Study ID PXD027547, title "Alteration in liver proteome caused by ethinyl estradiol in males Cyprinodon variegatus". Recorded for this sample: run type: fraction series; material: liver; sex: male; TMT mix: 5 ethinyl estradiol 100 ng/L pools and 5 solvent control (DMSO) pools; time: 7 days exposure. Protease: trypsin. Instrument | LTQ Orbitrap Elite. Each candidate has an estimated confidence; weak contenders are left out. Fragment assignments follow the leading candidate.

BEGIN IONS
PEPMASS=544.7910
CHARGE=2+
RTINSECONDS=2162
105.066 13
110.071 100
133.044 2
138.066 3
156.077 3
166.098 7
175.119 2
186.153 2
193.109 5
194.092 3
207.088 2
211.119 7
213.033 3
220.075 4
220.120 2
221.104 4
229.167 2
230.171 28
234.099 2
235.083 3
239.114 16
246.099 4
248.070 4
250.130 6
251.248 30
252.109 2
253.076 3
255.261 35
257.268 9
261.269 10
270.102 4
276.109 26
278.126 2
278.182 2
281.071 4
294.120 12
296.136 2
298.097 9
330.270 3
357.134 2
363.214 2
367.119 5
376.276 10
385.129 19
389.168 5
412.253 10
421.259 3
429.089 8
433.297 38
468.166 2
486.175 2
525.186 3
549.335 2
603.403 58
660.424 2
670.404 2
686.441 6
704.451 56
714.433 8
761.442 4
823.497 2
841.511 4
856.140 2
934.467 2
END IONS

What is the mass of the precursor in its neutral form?
The calculation (m/z − 1.00728) × 2 returns 1087.567 Da.

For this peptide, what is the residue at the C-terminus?
That is lysine (K).

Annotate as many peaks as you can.
110.071 -> imm(H), 133.044 -> imm(C(cam)), 211.119 -> internal HT-CO, 220.075 -> a2, 221.104 -> internal HT-H2O, 230.171 -> cleaved tag, 239.114 -> internal HT, 248.070 -> b2, 270.102 -> internal C(cam)H-CO, 278.126 -> internal HTG-H2O, 296.136 -> internal HTG, 298.097 -> internal C(cam)H, 357.134 -> a3, 367.119 -> b3-H2O, 376.276 -> y1, 385.129 -> b3, 412.253 -> y6-H2O++, 421.259 -> y6++, 433.297 -> y2, 468.166 -> b4-H2O, 486.175 -> b4, 525.186 -> b5-H2O, 603.403 -> y4, 686.441 -> y5-H2O, 704.451 -> y5, 823.497 -> y6-H2O, 841.511 -> y6

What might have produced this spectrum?
SC(cam)HTGLGK(tmt) [high]